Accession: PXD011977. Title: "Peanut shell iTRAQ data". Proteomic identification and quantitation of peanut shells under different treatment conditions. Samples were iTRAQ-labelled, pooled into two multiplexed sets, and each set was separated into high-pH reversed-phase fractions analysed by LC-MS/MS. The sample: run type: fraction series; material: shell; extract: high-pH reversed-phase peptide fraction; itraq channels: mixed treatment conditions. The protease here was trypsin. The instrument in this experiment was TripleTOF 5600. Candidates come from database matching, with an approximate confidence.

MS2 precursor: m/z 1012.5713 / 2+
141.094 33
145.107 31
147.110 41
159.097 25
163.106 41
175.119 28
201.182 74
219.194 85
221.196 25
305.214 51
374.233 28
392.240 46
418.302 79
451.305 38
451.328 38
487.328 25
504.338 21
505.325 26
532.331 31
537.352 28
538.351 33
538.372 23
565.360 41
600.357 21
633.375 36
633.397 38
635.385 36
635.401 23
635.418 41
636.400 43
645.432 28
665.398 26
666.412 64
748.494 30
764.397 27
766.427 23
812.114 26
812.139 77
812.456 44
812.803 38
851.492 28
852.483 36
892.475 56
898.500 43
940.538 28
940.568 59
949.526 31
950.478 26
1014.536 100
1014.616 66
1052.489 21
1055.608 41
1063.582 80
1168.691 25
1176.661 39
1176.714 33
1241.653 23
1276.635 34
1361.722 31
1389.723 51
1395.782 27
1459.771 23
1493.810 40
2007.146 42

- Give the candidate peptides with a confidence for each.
  (itraq8)-IFFAN(deam)NTYLPSK(itraq8) [95%]

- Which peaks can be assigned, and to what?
  538.35: y2 | 635.40: y3 | 748.49: y4 | 1241.65: y8 | 1459.77: y10 | 418.30: b1 | 565.36: b2 | 898.50: b5 | 1276.64: b8 | 1389.72: b9 | 305.21: whole tag

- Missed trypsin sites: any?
  No missed cleavages.

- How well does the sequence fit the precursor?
  Since the calculated m/z is 1012.5693, the error works out to +2.0 ppm.

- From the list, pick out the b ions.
  b1, b2, b5, b8 and b9.